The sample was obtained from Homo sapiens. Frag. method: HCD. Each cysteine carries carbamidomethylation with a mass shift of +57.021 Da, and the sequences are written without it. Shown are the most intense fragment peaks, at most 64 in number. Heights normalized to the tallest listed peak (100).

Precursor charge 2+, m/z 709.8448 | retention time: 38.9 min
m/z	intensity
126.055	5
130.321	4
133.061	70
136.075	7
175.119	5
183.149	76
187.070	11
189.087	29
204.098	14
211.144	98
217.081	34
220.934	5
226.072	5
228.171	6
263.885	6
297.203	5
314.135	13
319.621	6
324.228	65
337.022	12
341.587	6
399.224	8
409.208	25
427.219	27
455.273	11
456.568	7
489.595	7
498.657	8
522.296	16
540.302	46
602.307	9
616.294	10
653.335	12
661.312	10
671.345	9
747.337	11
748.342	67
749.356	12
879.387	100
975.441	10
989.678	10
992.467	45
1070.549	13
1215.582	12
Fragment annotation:
y1: 133.061
PL-CO internal: 183.149
y2-NH3: 187.070
a2: 189.087
y2: 204.098
PL internal: 211.144
b2: 217.081
KV internal: 228.171
b3: 314.135
PLL internal: 324.228
a4: 399.224
b4-H2O: 409.208
b4: 427.219
b5-H2O: 522.296
b5: 540.302
b6-H2O: 653.335
y6: 661.312
b6: 671.345
y7: 748.342
y8: 879.387
y9-NH3: 975.441
y9: 992.467
b11: 1215.582
First choice: SEPLLMSDKVDAN
Est. probability: 0.99
Calculated monoisotopic mass: 1417.6759 Da; Error: -0.6 ppm; Share of listed intensity explained: 83%; From protein: Protocadherin gamma-A5 (PCDHGA5, Q9Y5G8); Location: 788-800; Residues the ladder does not order: S1-E2, D8-D11